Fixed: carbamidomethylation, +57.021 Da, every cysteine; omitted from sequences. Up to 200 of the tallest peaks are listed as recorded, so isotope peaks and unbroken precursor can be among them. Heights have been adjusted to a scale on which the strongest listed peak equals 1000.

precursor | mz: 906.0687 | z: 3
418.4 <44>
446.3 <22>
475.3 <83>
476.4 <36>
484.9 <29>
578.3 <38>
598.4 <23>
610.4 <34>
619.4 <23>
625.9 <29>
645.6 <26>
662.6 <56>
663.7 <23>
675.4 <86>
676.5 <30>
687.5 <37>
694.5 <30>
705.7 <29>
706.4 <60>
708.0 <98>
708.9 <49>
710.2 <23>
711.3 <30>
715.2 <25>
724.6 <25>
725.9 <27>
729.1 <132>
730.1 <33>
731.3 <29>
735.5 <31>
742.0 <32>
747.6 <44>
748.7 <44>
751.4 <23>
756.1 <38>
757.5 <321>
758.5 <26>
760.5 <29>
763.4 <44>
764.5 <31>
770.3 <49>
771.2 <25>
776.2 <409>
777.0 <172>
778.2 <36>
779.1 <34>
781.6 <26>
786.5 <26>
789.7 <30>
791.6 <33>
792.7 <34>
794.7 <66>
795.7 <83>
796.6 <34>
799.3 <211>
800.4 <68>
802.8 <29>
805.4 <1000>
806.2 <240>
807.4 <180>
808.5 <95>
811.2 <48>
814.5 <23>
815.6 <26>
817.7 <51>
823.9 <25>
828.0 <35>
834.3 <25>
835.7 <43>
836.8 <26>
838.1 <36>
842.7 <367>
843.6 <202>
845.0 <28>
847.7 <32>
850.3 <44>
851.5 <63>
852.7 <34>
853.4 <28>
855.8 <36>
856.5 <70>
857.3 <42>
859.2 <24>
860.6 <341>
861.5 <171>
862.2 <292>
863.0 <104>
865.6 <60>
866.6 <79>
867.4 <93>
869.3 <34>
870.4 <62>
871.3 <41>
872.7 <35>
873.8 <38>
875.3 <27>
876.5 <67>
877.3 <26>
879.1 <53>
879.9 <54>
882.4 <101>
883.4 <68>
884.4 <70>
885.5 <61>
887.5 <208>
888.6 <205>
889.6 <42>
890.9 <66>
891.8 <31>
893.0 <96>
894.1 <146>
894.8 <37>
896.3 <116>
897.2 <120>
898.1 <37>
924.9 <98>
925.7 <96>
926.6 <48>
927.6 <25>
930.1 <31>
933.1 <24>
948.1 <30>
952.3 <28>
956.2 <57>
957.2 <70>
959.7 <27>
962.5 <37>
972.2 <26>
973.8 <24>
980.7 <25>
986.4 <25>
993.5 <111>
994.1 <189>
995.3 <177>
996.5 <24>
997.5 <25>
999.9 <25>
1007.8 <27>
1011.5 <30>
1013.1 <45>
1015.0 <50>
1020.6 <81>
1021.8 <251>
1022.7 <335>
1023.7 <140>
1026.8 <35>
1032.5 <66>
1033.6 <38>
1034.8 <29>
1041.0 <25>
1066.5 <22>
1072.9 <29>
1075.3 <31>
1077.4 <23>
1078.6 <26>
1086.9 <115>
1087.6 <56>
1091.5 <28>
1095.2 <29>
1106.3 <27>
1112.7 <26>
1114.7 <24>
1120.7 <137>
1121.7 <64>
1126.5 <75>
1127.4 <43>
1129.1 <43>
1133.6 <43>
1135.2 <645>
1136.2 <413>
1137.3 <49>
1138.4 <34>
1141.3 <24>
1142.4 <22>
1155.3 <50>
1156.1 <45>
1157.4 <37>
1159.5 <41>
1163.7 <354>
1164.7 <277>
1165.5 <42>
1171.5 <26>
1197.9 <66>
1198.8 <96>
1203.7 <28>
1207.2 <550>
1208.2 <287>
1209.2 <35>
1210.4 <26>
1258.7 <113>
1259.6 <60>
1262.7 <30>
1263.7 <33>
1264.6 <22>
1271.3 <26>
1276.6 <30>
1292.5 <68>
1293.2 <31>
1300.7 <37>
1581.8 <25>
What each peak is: 475.3 y4, 675.4 y6 +AE, 1032.5 y9 +EVE, 1258.7 y11 +PE, 708.0 y12^2 +R, 1022.7 y17^2, 777.0 y20^3 +GPE, 729.1 b8, 842.7 b15^2, 1021.8 b18^2 +EVE, 805.4 b22^3, 476.4 y4 iso1, 676.5 y6 iso1, 730.1 b8 iso1, 1033.6 y9 iso1, 1259.6 y11 iso1
Candidate sequences:
1. MGISGPEGHEM[Oxidation]CRPEEVEAEATQR (0.90)
Calculated monoisotopic mass: 2715.1687 Da | Precursor error: +5.7 ppm | Share of listed intensity explained: 18% | Backbone bonds with an ion: 9 of 23 | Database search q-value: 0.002 | Residues whose order the peaks leave open: M1-S4, G5-E7, H9-C12, P14-E15, E16-E18, A19-E20, A21-T22, Q23-R24

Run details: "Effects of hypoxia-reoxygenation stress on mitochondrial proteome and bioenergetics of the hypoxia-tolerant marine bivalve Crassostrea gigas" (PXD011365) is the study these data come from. The sample material stems from Magallana gigas. Recorded for this sample: material: gill mitochondria; extract: phosphoprotein-enriched mitochondrial proteins. Digestion enzyme: trypsin. The fragment scans are low resolution (about ±0.5 m/z).